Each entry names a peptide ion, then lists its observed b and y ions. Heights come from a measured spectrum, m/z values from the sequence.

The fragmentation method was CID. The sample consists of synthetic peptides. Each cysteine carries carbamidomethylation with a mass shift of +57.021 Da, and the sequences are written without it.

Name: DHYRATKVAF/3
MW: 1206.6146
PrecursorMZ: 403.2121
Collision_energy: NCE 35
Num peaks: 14
166.086 29 y1
237.123 8 y2
253.093 39 b2
286.632 4 b4++
318.689 4 y6++
372.675 2 b6++
416.156 2 b3
436.722 10 b7++
464.287 12 y4
478.272 100 y8++
486.257 18 b8++
521.775 47 b9++
546.801 4 y9++
636.372 2 y6

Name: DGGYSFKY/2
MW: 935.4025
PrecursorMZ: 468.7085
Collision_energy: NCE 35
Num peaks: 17
173.056 11 b2
182.081 61 y1
230.077 11 b3
310.176 26 y2
354.174 9 y5++
378.172 12 b7++
382.684 2 y6++
393.140 22 b4
411.195 4 y7++
457.245 32 y3
480.173 9 b5
544.277 100 y4
627.241 19 b6
707.340 17 y5
755.336 70 b7
764.361 23 y6
821.383 5 y7

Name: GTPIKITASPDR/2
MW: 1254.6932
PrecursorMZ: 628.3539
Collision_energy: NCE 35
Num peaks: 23
256.129 1 b3
323.661 1 y6++
369.213 5 b4
387.199 7 y3
435.258 1 b9++
444.251 12 y8++
474.231 14 y4
497.308 3 b5
500.793 3 y9++
541.298 4 b11++
545.268 13 y5
549.319 100 y10++
599.843 4 y11++
610.392 30 b6
646.315 40 y6
711.440 7 b7
759.400 47 y7
782.477 6 b8
869.509 4 b9
887.495 19 y8
1000.579 5 y9
1081.589 6 b11
1097.631 3 y10

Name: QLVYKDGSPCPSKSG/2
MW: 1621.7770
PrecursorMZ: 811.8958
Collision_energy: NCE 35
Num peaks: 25
242.150 6 b2
291.166 12 y3
341.218 31 b3
475.251 62 y5
504.282 12 b4
560.259 12 y11++
623.300 12 b11++
632.377 12 b5
635.282 25 y6
641.790 31 y12++
666.816 25 b12++
691.324 75 y13++
730.864 81 b13++
732.334 100 y7
747.404 94 b6
774.380 38 b14++
819.367 12 y8
876.388 88 y9
891.457 31 b8
988.510 6 b9
991.415 100 y10
1119.510 50 y11
1148.541 38 b10
1282.573 81 y12
1381.642 38 y13

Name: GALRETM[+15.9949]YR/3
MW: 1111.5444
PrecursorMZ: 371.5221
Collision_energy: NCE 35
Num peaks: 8
129.066 5 b2
293.636 1 y4++
314.674 1 b6++
338.182 4 y2
388.192 1 b7++
436.208 13 y6++
485.218 3 y3
492.750 100 y7++

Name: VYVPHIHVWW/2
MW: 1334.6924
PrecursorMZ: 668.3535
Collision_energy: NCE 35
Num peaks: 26
205.097 12 y1
263.139 43 b2
298.663 2 b5++
362.207 14 b3
370.698 2 y5++
391.176 21 y2
423.735 2 b7++
439.227 8 y6++
459.260 4 b4
473.269 3 b8++
487.753 24 y7++
490.245 3 y3
537.288 28 y8++
566.309 80 b9++
596.319 3 b5
618.819 9 y9++
627.304 13 y4
709.403 13 b6
740.388 3 y5
846.462 11 b7
877.447 7 y6
945.531 41 b8
974.500 100 y7
1073.568 15 y8
1131.610 16 b9
1236.631 1 y9

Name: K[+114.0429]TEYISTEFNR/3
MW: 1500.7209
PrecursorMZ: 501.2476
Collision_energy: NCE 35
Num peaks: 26
172.600 1 b2++
175.119 3 y1
218.619 2 y3++
283.140 4 y4++
289.162 8 y2
333.664 23 y5++
344.193 4 b2
375.195 19 b5++
377.180 46 y6++
418.711 19 b6++
433.722 5 y7++
436.230 100 y3
469.235 11 b7++
473.235 19 b3
533.756 98 b8++
565.273 37 y4
579.775 4 y9++
607.290 10 b9++
630.299 2 y10++
636.299 24 b4
664.312 4 b10++
666.321 27 y5
749.383 35 b5
753.353 29 y6
836.415 11 b6
937.463 2 b7

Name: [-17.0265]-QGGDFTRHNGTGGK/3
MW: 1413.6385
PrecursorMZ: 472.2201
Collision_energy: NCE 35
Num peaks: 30
147.113 5 y1
169.061 7 b2
181.605 2 y4++
204.134 3 y2
226.082 5 b3
261.156 7 y3
267.138 1 y6++
335.667 20 y7++
341.109 54 b4
362.203 10 y4
373.167 4 b7++
413.718 54 y8++
419.225 48 y5
441.696 50 b8++
464.241 61 y9++
488.178 6 b5
498.718 51 b9++
527.228 20 b10++
533.268 52 y6
537.776 100 y10++
577.752 11 b11++
589.225 16 b6
595.289 12 y11++
606.263 22 b12++
623.800 8 y12++
634.774 71 b13++
652.311 5 y13++
670.327 13 y7
745.326 29 b7
882.385 8 b8

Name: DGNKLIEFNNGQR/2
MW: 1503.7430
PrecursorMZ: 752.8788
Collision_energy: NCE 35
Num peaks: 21
287.099 3 b3
303.178 1 y2
360.199 4 y3
415.194 10 b4
474.242 6 y4
528.278 26 b5
588.285 15 y5
601.794 2 b11++
609.833 12 y10++
641.362 25 b6
666.855 5 y11++
695.365 100 y12++
735.353 49 y6
770.404 8 b7
864.396 70 y7
917.473 5 b8
977.480 84 y8
1031.516 2 b9
1090.564 54 y9
1145.559 2 b10
1330.639 3 b12

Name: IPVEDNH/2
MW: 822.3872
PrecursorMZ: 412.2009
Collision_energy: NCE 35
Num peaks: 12
156.077 2 y1
211.144 5 b2
270.120 9 y2
307.132 4 y5++
310.213 2 b3
355.659 100 y6++
385.147 2 y3
514.189 6 y4
554.282 11 b5
613.258 20 y5
668.325 2 b6
710.310 13 y6